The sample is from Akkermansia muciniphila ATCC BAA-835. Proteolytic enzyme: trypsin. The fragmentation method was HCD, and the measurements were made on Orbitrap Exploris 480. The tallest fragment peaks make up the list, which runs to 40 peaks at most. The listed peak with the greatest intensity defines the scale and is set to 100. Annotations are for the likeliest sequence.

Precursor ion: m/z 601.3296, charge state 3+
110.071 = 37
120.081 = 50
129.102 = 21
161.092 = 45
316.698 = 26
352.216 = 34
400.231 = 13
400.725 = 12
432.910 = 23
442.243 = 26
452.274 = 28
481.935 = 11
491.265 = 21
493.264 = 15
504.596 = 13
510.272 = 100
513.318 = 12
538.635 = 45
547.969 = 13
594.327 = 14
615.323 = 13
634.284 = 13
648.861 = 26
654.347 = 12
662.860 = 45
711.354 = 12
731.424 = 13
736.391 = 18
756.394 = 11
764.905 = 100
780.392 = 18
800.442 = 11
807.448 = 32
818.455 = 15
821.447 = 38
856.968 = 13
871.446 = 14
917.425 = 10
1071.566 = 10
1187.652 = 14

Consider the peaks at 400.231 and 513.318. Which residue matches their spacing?
The observed gap, 113.087, agrees with the residue mass of leucine or isoleucine (L/I), 113.084.

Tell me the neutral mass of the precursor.
1800.967 Da = 3 × (m/z − 1.00728).

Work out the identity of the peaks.
161.092 -> y2, 615.323 -> y6, 871.446 -> y8, 1071.566 -> y10, 400.231 -> b3, 513.318 -> b4, 731.424 -> b6, 818.455 -> b7, 1187.652 -> b10, 594.327 -> b10++, 662.860 -> b11++, 736.391 -> b12++, 764.905 -> b13++, 821.447 -> b14++, 856.968 -> b15++, 800.442 -> b7-H2O, 400.725 -> b7-H2O++, 654.347 -> b11-NH3++, 756.394 -> b13-NH3++, 110.071 -> immonium H, 120.081 -> immonium F

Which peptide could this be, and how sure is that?
RDKIFASIQQHFGIAA
Certainty: very strong
Lower-ranked matches: none